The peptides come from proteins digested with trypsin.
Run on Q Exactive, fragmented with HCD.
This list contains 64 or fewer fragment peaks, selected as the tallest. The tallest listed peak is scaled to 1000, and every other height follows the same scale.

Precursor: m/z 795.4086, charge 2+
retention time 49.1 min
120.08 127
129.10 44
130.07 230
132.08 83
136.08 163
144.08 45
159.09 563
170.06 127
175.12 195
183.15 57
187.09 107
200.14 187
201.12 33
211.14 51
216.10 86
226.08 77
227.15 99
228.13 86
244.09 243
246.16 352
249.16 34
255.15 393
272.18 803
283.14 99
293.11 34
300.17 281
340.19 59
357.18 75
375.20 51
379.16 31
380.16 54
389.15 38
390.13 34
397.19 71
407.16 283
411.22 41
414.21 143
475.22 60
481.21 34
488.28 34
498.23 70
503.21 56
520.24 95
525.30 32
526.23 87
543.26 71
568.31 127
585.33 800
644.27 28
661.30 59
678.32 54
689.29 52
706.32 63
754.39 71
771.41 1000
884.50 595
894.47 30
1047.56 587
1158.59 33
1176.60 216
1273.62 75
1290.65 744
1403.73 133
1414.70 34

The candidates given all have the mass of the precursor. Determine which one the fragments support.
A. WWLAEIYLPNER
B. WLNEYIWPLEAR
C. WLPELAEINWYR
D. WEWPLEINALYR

Select B (WLNEYIWPLEAR).

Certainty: firm
Fragment assignments: 175.12 y1+ | 246.16 y2+ | 375.20 y3+ | 488.28 y4+ | 585.33 y5+ | 771.41 y6+ | 884.50 y7+ | 1047.56 y8+ | 1176.60 y9+ | 1290.65 y10+ | 1403.73 y11+ | 300.17 b2+ | 414.21 b3+ | 543.26 b4+ | 706.32 b5+ | 568.31 y5-NH3+ | 754.39 y6-NH3+ | 1158.59 y9-H2O+ | 1273.62 y10-NH3+ | 397.19 b3-NH3+ | 526.23 b4-NH3+ | 689.29 b5-NH3+ | 272.18 a2+ | 678.32 a5+ | 183.15 internal-PL-CO | 211.14 internal-PL | 216.10 internal-NE-CO | 226.08 internal-NE-H2O | 228.13 internal-LN | 244.09 internal-NE | 293.11 internal-EY | 340.19 internal-PLE | 357.18 internal-LNE | 389.15 internal-NEY-H2O | 407.16 internal-NEY | 411.22 internal-PLEA | 520.24 internal-LNEY | 136.08 Imm-Y | 159.09 Imm-W